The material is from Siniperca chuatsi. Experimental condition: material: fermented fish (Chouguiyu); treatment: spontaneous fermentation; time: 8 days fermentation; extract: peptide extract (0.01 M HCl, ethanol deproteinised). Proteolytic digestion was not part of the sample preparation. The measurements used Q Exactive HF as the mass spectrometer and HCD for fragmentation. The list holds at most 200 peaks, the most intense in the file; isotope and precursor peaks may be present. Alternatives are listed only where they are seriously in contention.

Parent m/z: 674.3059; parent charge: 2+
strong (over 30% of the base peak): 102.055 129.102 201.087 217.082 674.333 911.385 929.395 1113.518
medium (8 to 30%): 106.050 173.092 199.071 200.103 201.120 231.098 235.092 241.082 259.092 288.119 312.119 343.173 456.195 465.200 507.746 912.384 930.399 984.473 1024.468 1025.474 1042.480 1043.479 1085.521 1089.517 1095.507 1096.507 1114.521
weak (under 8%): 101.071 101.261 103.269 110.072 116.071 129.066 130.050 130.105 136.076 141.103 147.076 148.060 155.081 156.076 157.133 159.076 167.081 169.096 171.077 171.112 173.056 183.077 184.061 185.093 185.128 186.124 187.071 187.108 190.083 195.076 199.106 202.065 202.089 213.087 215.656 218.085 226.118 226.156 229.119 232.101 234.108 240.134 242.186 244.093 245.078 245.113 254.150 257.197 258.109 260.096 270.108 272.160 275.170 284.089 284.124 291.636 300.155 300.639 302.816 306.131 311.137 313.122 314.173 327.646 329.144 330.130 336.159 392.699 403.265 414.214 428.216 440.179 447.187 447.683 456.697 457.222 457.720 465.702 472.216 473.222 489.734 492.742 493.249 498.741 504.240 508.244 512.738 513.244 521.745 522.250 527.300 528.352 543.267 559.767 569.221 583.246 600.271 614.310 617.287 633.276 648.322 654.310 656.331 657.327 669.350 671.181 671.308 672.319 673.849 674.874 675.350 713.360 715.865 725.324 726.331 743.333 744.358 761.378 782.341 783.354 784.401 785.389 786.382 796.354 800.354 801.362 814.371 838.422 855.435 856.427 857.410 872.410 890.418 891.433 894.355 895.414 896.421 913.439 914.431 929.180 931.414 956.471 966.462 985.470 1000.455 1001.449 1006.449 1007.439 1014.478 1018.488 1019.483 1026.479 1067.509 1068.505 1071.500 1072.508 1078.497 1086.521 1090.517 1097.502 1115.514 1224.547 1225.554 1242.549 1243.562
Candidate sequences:
- EEAQERADIAES, 0.99
Chemical formula: C53H86N16O25
Precursor error: +1.7 ppm
Backbone bonds with an ion: 10 of 11
Neutral mass: 1346.597 Da
Order not shown by the fragments: none
Fragment matches:
* 101.071 = imm. Q
* 102.055 = a1
* 106.050 = y1
* 157.133 = internal IA-28
* 159.076 = internal AD-28
* 173.092 = internal EA-28
* 183.077 = internal EA-18
* 185.128 = internal IA
* 187.071 = internal AD
* 200.103 = internal AQ
* 201.087 = internal EA
* 202.089 = internal EA isotope
* 217.082 = y2-18
* 218.085 = y2-18 isotope
* 229.119 = internal DI
* 231.098 = a2
* 232.101 = a2 isotope
* 235.092 = y2
* 241.082 = b2-18
* 258.109 = internal QE
* 259.092 = b2
* 260.096 = b2 isotope
* 288.119 = y3-18
* 300.155 = internal ADI
* 306.131 = y3
* 311.137 = internal EAQ-18
* 312.119 = b3-18
* 313.122 = b3-18 isotope
* 314.173 = internal IAE
* 329.144 = internal EAQ
* 330.130 = b3
* 343.173 = internal RAD
* 440.179 = b4-18
* 456.195 = b8-18^2
* 456.697 = b8-18^2 isotope
* 465.200 = b8^2
* 465.702 = b8^2 isotope
* 472.216 = internal ERAD
* 473.222 = internal ERAD isotope
* 512.738 = b9-18^2
* 513.244 = b9-18^2 isotope
* 521.745 = b9^2
* 522.250 = b9^2 isotope
* 569.221 = b5-18
* 725.324 = b6-18
* 726.331 = b6-18 isotope
* 743.333 = b6
* 744.358 = y7-17
* 761.378 = y7
* 796.354 = b7-18
* 814.371 = b7
* 872.410 = y8-18
* 890.418 = y8
* 911.385 = b8-18
* 912.384 = b8-18 isotope
* 929.395 = b8
* 930.399 = b8 isotope
* 1000.455 = y9-18
* 1018.488 = y9
* 1019.483 = y9 isotope
* 1024.468 = b9-18
* 1025.474 = b9-18 isotope
* 1026.479 = b9-18 2nd isotope
* 1042.480 = b9
* 1043.479 = b9 isotope
* 1071.500 = y10-18
* 1072.508 = y10-18 isotope
* 1085.521 = a10
* 1086.521 = a10 isotope
* 1089.517 = y10
* 1090.517 = y10 isotope
* 1095.507 = b10-18
* 1096.507 = b10-18 isotope
* 1097.502 = b10-18 2nd isotope
* 1113.518 = b10
* 1114.521 = b10 isotope
* 1224.547 = b11-18
* 1225.554 = b11-18 isotope
* 1242.549 = b11
* 1243.562 = b11 isotope